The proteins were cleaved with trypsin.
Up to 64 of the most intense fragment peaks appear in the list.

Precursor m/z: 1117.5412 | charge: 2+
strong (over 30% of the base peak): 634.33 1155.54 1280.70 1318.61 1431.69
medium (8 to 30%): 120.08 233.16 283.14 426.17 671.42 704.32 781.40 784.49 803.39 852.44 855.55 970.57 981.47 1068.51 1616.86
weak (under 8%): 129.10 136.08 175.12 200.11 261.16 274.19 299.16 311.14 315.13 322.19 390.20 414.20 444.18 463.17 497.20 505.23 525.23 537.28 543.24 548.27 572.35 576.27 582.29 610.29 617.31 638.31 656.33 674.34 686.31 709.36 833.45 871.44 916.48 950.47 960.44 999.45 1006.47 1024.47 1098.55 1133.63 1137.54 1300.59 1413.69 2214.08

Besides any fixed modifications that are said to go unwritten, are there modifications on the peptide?
No reportable modification.

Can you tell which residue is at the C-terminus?
Arginine, R.

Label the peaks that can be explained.
ion	m/z
y(12)	1431.69
y(11)	1318.61
y(5)	634.33
y(10)	1155.54
y(6)	781.40
y(9)	1068.51
b(7)	803.39
y(7)	852.44
immonium F	120.08
a(2)	233.16
b(6)	704.32
y(8)	981.47
b(2)	261.16
b(5)	576.27
b(4)	505.23
b(8)	916.48
immonium Y	136.08
y(5)-17	617.31
a(5)	548.27
int. DAQV	414.20
b(3)	390.20
y(12)-18	1413.69
y(11)-18	1300.59
y(2)	322.19
y(10)-18	1137.54
y(4)	537.28

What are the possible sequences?
1) FIEDAQVLYSSEAFPTNFR	very high, 99%

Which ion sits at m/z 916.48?
m/z 916.48 is labelled b(8), which refers to the first 8 residues (FIEDAQVL), charge 1+.

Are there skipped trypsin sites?
No missed sites.

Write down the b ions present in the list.
b2, b3, b4, b5, b6, b7 and b8.

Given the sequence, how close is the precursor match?
m/z calculated: 1117.5419. Resulting error: -0.6 ppm.